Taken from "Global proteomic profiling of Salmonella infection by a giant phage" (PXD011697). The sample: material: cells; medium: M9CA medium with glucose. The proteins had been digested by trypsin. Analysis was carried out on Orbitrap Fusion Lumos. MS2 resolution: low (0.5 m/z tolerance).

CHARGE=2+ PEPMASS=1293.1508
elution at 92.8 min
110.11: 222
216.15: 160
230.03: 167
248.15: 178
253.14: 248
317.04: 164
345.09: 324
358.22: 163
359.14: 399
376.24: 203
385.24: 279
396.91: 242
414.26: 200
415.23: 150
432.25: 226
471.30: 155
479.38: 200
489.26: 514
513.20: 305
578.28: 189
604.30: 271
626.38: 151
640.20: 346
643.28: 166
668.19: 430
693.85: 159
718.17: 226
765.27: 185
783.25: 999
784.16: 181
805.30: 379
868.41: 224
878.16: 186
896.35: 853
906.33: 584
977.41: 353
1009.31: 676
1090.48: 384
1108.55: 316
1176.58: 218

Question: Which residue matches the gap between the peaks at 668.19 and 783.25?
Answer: The two peaks differ by 115.06; this matches aspartate (D), residue mass 115.03.

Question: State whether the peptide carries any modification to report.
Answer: Yes: carbamidomethylation on C12.

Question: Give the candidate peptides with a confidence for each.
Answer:
#1 TNESVHDIIVNC[Carbamidomethyl]LLATSNDLQTK: very strong

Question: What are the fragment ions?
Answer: imm H = 110.11, b2 = 216.15, y2-18 = 230.03, y2 = 248.15, a3 = 317.04, b3 = 345.09, y3-18 = 358.22, y3-17 = 359.14, y3 = 376.24, b4 = 432.25, y4-18 = 471.30, y4 = 489.26, b5-18 = 513.20, y5 = 604.30, a6 = 640.20, b6 = 668.19, y6 = 718.17, b7-18 = 765.27, b7 = 783.25, b7 isotope = 784.16, y7 = 805.30, a8 = 868.41, b8 = 896.35, y8 = 906.33, y9 = 977.41, b9 = 1009.31, y10 = 1090.48, b10 = 1108.55, y21-18^2 = 1176.58

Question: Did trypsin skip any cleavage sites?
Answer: None present.

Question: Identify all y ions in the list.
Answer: y2, y3, y4, y5, y6, y7, y8, y9 and y10.

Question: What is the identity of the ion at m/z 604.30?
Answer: Ion: y5. m/z: 604.30. Corresponds to the last 5 residues (DLQTK), charge 1+.

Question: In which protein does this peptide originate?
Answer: Uncharacterized protein (SPN3US_0228, G5DEX1), residues 193 to 215.